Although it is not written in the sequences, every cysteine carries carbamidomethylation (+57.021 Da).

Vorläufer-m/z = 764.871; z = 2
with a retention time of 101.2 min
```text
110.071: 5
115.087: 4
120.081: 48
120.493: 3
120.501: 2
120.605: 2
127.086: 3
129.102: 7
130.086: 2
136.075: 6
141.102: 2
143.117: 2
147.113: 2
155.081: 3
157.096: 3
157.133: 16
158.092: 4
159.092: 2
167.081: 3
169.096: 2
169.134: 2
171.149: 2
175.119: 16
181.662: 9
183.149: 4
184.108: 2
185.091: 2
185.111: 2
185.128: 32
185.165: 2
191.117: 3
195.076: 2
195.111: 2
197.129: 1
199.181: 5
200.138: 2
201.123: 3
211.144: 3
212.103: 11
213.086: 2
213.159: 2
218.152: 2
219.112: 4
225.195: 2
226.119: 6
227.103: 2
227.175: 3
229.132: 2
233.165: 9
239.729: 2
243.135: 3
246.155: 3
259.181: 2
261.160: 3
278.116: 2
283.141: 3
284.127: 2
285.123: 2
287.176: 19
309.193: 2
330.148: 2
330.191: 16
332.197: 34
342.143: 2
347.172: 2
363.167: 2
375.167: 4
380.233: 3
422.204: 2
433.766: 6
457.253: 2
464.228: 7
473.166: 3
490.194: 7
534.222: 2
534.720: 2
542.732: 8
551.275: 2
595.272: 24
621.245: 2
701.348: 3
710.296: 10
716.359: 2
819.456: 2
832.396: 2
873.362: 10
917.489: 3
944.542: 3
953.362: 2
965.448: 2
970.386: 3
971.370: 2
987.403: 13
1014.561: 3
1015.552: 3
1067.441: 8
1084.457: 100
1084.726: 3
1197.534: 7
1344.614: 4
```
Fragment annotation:
y9	1084.457
immonium F	120.081
b3	332.197
b2	185.128
y5	595.272
a2	157.133
y1	175.119
y8	987.403
int. PN	212.103
y6	710.296
y7	873.362
int. FL-CO	233.165
y9^2+	542.732
y9-NH3	1067.441
int. PNYD	490.194
y4	464.228
y10	1197.534
immonium Y	136.075
y11	1344.614
int. AF	219.112
int. PNY	375.167
int. LP-CO	183.149
y1-NH3	158.092
int. FL	261.160
y2	246.155
int. AF-CO	191.117
y8-NH3	970.386
int. LP	211.144
y9-NH3^2+ 13C	534.720
int. PN-CO	184.108
y2-NH3	229.132
y9-NH3^2+	534.222
int. NY	278.116
Peptide candidates:
  IAFLPNYDMSMAR | 99%
Modified residues: none
Backbone bonds with an ion: 10 of 12

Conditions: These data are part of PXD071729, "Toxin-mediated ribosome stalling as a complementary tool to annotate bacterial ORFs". Sample: Mycobacterium tuberculosis H37Rv. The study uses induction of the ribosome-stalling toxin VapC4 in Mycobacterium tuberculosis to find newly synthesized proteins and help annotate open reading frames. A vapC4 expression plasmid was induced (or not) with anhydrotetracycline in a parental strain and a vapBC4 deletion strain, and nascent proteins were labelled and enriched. Digested with trypsin. Note that the instrument was Orbitrap Eclipse.